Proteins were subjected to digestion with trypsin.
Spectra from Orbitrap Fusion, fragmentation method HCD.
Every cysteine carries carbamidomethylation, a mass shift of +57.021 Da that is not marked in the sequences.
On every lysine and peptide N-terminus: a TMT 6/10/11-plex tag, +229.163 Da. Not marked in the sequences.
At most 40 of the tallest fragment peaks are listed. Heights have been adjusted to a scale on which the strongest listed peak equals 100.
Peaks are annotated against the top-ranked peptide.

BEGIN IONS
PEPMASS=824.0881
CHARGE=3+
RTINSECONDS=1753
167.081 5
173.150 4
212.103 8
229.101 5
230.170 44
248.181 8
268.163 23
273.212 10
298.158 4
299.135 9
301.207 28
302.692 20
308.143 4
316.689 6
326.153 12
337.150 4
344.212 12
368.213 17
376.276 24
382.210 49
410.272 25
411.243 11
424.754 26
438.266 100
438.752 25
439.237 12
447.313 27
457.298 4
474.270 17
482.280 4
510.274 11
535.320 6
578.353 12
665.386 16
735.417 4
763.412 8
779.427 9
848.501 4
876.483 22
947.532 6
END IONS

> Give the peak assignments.
376.276 (y1 +K), 447.313 (y2 +A), 578.353 (y3 +M), 665.386 (y4 +S), 779.427 (y5 +N), 301.207 (b1 +A), 438.266 (b2 +H), 535.320 (b3 +P), 268.163 (b3^2), 316.689 (b4^2 +P), 763.412 (b5 +M), 382.210 (b5^2), 438.752 (b6^2 +I), 947.532 (b7 +A), 474.270 (b7^2), 273.212 (a1), 410.272 (a2), 735.417 (a5), 212.103 (int(PN)), 229.101 (int(PM)), 299.135 (int(SPN)), 326.153 (int(PPM)), 439.237 (int(PPMI)), 510.274 (int(PPMIA)), 230.170 (cleaved tag)

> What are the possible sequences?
{"AHPPMIAVGSDDSSPNSMAK": "99%"}